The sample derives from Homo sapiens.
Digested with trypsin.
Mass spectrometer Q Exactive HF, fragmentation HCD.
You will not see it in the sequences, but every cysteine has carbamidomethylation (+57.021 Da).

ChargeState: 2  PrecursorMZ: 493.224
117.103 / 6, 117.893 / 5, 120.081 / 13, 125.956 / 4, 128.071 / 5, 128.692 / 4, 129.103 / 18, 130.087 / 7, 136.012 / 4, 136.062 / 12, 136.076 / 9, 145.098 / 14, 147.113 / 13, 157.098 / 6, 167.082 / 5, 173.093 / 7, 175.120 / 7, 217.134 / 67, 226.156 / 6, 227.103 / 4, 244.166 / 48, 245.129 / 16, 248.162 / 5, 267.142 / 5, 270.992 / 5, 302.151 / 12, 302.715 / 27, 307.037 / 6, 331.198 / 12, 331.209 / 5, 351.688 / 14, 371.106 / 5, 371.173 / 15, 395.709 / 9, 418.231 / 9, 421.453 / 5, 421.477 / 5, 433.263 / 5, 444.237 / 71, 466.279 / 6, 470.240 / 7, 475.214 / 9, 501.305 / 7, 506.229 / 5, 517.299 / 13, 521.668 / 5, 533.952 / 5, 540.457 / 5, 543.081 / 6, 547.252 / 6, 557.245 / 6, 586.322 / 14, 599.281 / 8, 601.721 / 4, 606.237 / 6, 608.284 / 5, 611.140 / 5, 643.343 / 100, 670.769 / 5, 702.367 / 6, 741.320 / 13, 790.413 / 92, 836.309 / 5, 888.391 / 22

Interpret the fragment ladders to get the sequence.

Precursor m/z 493.224, charge 2+, neutral mass 984.433 Da.

y ladder, read from the C-terminal end, beginning with water plus a proton (19.018):
y1 147.113: +128.095 = K
y2 244.166: +97.053 = P
y3 331.198: +87.032 = S
y4 418.231: +87.033 = S
y5 517.299: +99.068 = V
y? 741.320: +224.021 = unidentified residues
y? 888.391: +147.071 = F
Mass difference, last y ion to MH+: 97.05 = P

The b ions, taken from the N-terminus, build up from a proton (1.007):
b2 245.129: +244.122 = possibly F + P, or L/I + M (order not shown)
b3 302.151: +57.022 = G

The complement of y 517.299 lies 167.00 from b 302.151: S(+79.97)

PFGS[+79.9663]VSSPK is the matched peptide, and its calculated mass is 984.432 Da.

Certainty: 99%
Assigned peaks: 120.081 immonium F; 129.103 y1-H2O; 130.087 y1-NH3; 147.113 y1; 217.134 a2; 226.156 y2-H2O; 244.166 y2; 245.129 b2; 302.151 b3; 331.198 y3; 371.173 b4-H3PO4; 395.709 y8-H3PO4 2+; 418.231 y4; 444.237 prec-H3PO4 2+; 470.240 b5-H3PO4; 517.299 y5; 586.322 y6-H3PO4; 643.343 y7-H3PO4; 741.320 y7; 790.413 y8-H3PO4; 888.391 y8